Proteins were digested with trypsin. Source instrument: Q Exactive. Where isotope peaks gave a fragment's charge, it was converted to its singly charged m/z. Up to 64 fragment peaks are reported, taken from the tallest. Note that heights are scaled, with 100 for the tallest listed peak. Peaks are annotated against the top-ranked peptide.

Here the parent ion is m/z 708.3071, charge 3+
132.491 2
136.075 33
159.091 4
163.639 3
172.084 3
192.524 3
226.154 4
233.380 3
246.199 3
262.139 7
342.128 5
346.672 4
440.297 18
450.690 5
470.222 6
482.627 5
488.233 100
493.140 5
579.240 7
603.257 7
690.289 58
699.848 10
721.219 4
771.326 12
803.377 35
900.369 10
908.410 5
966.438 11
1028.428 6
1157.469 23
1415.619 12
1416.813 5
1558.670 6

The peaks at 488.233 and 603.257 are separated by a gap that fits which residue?
A gap of 115.024 fits aspartate (D), residue mass 115.027.

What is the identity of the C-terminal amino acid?
Lysine [K].

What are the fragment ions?
262.139 [y2 +DK], 488.233 [y4 +PE], 603.257 [y5 +D], 690.289 [y6 +S], 803.377 [y7 +I], 966.438 [y8 +Y], 226.154 [b2 +KP], 470.222 [b4 +ED], 771.326 [b6 +WD], 900.369 [b7 +E], 450.690 [b7++], 1028.428 [b8 +Q], 1157.469 [b9 +E], 579.240 [b9++], 342.128 [int PED], 136.075 [immonium Y], 159.091 [immonium W]

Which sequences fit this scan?
KPEDWDEQEYISDPEDK
Match confidence: 0.99

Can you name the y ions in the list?
y2, y4, y5, y6, y7 and y8.

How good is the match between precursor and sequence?
Using the theoretical m/z of 708.3078, one obtains an error of -0.9 ppm.

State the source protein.
Calreticulin-2 (CRT2, Q38858), residues 218 to 234; number of other genes with the same peptide: 3.

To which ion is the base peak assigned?
The m/z 488.233 peak is y4, meaning the last 4 residues (PEDK), charge 1+.